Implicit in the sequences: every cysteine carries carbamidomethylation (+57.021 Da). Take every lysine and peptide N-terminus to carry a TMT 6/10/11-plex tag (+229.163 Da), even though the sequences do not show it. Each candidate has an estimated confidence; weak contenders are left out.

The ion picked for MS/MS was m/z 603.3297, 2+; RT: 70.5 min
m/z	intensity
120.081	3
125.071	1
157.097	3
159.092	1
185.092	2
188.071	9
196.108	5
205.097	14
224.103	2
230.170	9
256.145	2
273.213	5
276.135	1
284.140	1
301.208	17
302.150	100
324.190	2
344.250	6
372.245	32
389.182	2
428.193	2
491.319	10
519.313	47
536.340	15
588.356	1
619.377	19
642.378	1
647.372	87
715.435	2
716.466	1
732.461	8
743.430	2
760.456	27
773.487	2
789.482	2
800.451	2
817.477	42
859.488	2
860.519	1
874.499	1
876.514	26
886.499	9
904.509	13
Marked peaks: y1 at 205.10, y2 at 302.15, y3 at 389.18, b1 at 301.21, b2 at 372.25, b3 at 519.31, b4 at 647.37, b5 at 760.46, b6 at 817.48, b7 at 904.51, y2-H2O at 284.14, y4-H2O at 428.19, b5-NH3 at 743.43, b6-NH3 at 800.45, b7-H2O at 886.50, a1 at 273.21, a2 at 344.25, a3 at 491.32, a4 at 619.38, a5 at 732.46, a6 at 789.48, a7 at 876.51, SP-CO internal at 157.10, SP internal at 185.09, FQ internal at 276.14, immonium F at 120.08, immonium W at 159.09, whole tag at 230.17
Rank 1: AAFQLGSPW - 99%
Error: +0.4 ppm | Share of listed intensity explained: 91% | Taxon: Mus musculus | Precursor neutral mass: 1204.645 Da | Peptide ends: one end was not made by the enzyme | Order not fixed by the main ion series: none

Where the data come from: Origin (species): Mus musculus. Sample details: run type: fraction series; material: liver; genotype: Hlcs floxed; time: 24 h fasted; tmt mix: eGFP-injected control and iCre-injected Hlcs liver knockout; fraction: 10. The proteins underwent trypsin digestion. Instrument and fragmentation method: Orbitrap Fusion Lumos, HCD.